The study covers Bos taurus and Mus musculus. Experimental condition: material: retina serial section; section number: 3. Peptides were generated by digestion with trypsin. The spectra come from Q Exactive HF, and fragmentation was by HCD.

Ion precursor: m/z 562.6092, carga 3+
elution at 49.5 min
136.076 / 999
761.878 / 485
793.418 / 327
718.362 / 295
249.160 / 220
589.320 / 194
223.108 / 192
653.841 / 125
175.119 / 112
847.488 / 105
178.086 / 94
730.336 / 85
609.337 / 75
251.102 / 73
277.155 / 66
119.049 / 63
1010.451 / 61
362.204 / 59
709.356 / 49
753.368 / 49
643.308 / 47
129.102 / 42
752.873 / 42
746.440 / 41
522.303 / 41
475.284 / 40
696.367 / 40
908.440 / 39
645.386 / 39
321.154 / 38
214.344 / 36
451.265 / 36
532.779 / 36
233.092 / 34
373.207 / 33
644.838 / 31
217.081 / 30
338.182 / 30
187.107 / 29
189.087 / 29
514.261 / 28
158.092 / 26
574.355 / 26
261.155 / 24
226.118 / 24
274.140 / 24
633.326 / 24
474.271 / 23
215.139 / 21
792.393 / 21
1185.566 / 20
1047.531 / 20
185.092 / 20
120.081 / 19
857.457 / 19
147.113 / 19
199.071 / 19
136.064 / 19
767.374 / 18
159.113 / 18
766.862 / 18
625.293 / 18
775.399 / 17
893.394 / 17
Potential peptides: {"YSEELRDPSSALYR": "99%"}
Mods: none; Error: +0.1 ppm; Matched intensity: 77%; Cleavages seen: 13 of 13; Protein match: Interphotoreceptor matrix proteoglycan 2 (Impg2, Q80XH2); Protein's organism: Mus musculus; Stretches of unproven order: none
Fragment annotation:
136.076 / 999 (Y immonium)
761.878 / 485 (y_13²⁺)
793.418 / 327 (y_7)
718.362 / 295 (y_12²⁺)
249.160 / 220 (int. LY-CO)
589.320 / 194 (y_10²⁺)
223.108 / 192 (a_2)
653.841 / 125 (y_11²⁺)
175.119 / 112 (y_1)
847.488 / 105 (none)
178.086 / 94 (none)
730.336 / 85 (none)
609.337 / 75 (y_5)
251.102 / 73 (b_2)
277.155 / 66 (int. LY)
119.049 / 63 (none)
1010.451 / 61 (none)
362.204 / 59 (none)
709.356 / 49 (y_12-H2O²⁺)
753.368 / 49 (y_13-NH3²⁺)
643.308 / 47 (none)
129.102 / 42 (none)
752.873 / 42 (y_13-H2O²⁺)
746.440 / 41 (none)
522.303 / 41 (y_4)
475.284 / 40 (none)
696.367 / 40 (y_6)
908.440 / 39 (y_8)
645.386 / 39 (none)
321.154 / 38 (y_2-NH3)
214.344 / 36 (none)
451.265 / 36 (y_3)
532.779 / 36 (y_9²⁺)
233.092 / 34 (b_2-H2O)
373.207 / 33 (none)
644.838 / 31 (y_11-H2O²⁺)
217.081 / 30 (int. SE)
338.182 / 30 (y_2)
187.107 / 29 (none)
189.087 / 29 (int. SE-CO)
514.261 / 28 (int. ELRD)
158.092 / 26 (y_1-NH3)
574.355 / 26 (none)
261.155 / 24 (none)
226.118 / 24 (none)
274.140 / 24 (none)
633.326 / 24 (none)
474.271 / 23 (none)
215.139 / 21 (none)
792.393 / 21 (none)
1185.566 / 20 (none)
1047.531 / 20 (y_9-NH3)
185.092 / 20 (int. PS)
120.081 / 19 (none)
857.457 / 19 (none)
147.113 / 19 (none)
199.071 / 19 (int. SE-H2O)
136.064 / 19 (none)
767.374 / 18 (none)
159.113 / 18 (none)
766.862 / 18 (none)
625.293 / 18 (none)
775.399 / 17 (y_7-H2O)
893.394 / 17 (b_7)